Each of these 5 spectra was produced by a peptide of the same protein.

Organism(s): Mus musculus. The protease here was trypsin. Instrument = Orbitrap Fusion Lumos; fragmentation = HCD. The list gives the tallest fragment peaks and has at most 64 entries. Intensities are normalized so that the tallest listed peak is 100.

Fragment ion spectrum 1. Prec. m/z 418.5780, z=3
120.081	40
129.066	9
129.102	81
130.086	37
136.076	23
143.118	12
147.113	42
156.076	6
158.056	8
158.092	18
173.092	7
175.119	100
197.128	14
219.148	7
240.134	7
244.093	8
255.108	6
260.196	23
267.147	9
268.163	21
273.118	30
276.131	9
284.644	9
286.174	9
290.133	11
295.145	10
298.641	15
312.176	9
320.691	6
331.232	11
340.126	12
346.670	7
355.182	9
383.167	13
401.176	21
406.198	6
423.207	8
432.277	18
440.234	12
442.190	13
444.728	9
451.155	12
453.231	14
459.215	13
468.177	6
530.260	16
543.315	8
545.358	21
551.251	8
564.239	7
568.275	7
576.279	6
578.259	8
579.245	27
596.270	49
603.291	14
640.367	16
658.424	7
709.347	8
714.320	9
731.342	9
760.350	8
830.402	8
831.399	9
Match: KQSDHILTALK
Reliability: high, 99%
Interpreted peaks: b2-H2O(2+) 120.08, y1-H2O 129.10, y1-NH3 130.09, y1 147.11, b2-NH3 240.13, y2 260.20, LTA-H2O internal 268.16, LTA internal 286.17, b5-NH3(2+) 290.13, b5(2+) 298.64, y3 331.23, b6-NH3(2+) 346.67, b6(2+) 355.18, y4 432.28, b4-NH3 442.19, b4 459.22, QSDH internal 468.18, y5 545.36, a5 568.28, b5-H2O 578.26, b5-NH3 579.25, b5 596.27, b6 709.35

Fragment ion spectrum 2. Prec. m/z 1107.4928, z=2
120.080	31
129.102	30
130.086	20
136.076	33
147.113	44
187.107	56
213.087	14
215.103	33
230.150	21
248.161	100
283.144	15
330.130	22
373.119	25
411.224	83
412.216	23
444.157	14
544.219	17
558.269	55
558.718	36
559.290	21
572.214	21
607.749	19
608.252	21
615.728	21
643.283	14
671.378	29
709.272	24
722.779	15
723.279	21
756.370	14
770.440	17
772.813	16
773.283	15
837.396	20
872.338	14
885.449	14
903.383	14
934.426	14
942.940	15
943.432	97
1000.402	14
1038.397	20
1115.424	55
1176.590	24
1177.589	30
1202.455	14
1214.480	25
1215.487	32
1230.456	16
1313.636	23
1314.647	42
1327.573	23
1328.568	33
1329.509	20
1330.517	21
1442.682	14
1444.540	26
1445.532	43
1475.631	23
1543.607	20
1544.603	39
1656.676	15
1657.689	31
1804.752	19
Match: DVDPDC[Carbamidomethyl]AQHYQDVLFYTK
Reliability: high, 99%
Interpreted peaks: F immonium 120.08, y1-H2O 129.10, y1-NH3 130.09, Y immonium 136.08, y1 147.11, a2 187.11, b2 215.10, y2-H2O 230.15, y2 248.16, b3 330.13, PDC[Carbamidomethyl] internal 373.12, y3 411.22, PDC[Carbamidomethyl]A internal 444.16, HYQD internal 544.22, PDC[Carbamidomethyl]AQ internal 572.21, y5 671.38, PDC[Carbamidomethyl]AQH internal 709.27, b12(2+) 722.78, b12(2+)+i 723.28, y6 770.44, b7 773.28, y15-NH3(2+) 934.43, y15(2+) 942.94, b9 1038.40, y9 1176.59, y9+i 1177.59, y10 1313.64, b11 1329.51, b11+i 1330.52, b12 1444.54, b12+i 1445.53, b13 1543.61, b14 1656.68

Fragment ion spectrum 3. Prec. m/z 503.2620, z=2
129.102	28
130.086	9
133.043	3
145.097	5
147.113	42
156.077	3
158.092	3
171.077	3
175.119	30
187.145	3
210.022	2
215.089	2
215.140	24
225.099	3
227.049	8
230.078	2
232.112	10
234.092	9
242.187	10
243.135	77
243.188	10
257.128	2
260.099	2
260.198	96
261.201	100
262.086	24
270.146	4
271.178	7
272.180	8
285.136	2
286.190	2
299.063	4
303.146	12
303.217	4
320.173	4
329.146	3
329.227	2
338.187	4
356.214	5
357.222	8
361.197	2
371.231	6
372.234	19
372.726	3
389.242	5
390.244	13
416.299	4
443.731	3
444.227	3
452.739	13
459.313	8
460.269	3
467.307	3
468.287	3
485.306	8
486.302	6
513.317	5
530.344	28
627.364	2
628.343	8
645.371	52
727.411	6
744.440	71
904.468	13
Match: TC[Carbamidomethyl]VDNLKR
Reliability: high, 99%
Interpreted peaks: C(cam) immonium 133.04, y1-NH3 158.09, y1 175.12, a2 234.09, b2 262.09, y2-NH3 286.19, y2 303.22, VDN internal 329.15, y6(2+) 372.73, y3 416.30, y7-H2O(2+) 443.73, y7-NH3(2+) 444.23, y7(2+) 452.74, y4-NH3 513.32, y4 530.34, y5-H2O 627.36, y5-NH3 628.34, y5 645.37, y6-NH3 727.41, y6 744.44, y7 904.47

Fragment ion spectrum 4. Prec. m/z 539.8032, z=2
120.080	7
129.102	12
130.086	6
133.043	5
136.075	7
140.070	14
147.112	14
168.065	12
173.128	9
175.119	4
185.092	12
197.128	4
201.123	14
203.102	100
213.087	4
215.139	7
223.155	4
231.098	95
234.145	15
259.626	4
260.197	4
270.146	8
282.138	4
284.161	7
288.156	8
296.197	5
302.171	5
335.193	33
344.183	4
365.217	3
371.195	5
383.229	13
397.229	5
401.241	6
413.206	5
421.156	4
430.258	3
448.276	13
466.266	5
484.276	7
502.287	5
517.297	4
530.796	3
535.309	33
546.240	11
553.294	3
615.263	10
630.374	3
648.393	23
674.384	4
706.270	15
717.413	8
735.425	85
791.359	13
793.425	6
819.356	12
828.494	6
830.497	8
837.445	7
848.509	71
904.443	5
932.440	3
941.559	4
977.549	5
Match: TEISLSLTSK
Reliability: high, 99%
Interpreted peaks: y1-H2O 129.10, y1-NH3 130.09, y1 147.11, IS-CO internal 173.13, LT-H2O internal 197.13, IS internal 201.12, a2 203.10, b2-H2O 213.09, LT internal 215.14, b2 231.10, y2 234.15, SLS-H2O internal 270.15, SLT-H2O internal 284.16, SLS internal 288.16, SLT internal 302.17, y3 335.19, b3 344.18, ISLS internal 401.24, b4-H2O 413.21, y4 448.28, y5-H2O 517.30, p-H2O(2+) 530.80, y5 535.31, y6 648.39, y7-H2O 717.41, y7 735.43, y8-H2O 830.50, y8 848.51, y9 977.55

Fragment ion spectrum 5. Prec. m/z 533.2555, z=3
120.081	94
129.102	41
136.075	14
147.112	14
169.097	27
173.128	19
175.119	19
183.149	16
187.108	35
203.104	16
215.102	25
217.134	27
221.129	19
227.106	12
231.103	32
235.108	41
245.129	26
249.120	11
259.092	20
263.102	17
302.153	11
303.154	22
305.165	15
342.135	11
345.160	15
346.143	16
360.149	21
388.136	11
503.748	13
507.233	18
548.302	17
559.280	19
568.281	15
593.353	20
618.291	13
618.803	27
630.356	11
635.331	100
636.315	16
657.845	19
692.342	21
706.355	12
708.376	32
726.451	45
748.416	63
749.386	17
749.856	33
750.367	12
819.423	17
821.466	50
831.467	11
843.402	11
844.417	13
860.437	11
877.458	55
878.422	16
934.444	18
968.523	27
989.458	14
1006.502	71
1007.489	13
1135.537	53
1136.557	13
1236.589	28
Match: VDFTEEEISNMRK
Reliability: high, 99%
Interpreted peaks: F immonium 120.08, y1-H2O 129.10, y1 147.11, a2 187.11, b2 215.10, DF-CO internal 235.11, EE internal 259.09, DF internal 263.10, EEE internal 388.14, y8(2+) 503.75, y4 548.30, y9(2+) 568.28, y5-NH3 618.29, y10(2+) 618.80, y5 635.33, y11(2+) 692.34, y6 748.42, y12(2+) 749.86, y7-NH3 860.44, y7 877.46, y8-NH3 989.46, y8 1006.50, y9 1135.54, y10 1236.59

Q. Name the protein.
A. Ras GTPase-activating-like protein IQGAP2 (Iqgap2, Q3UQ44).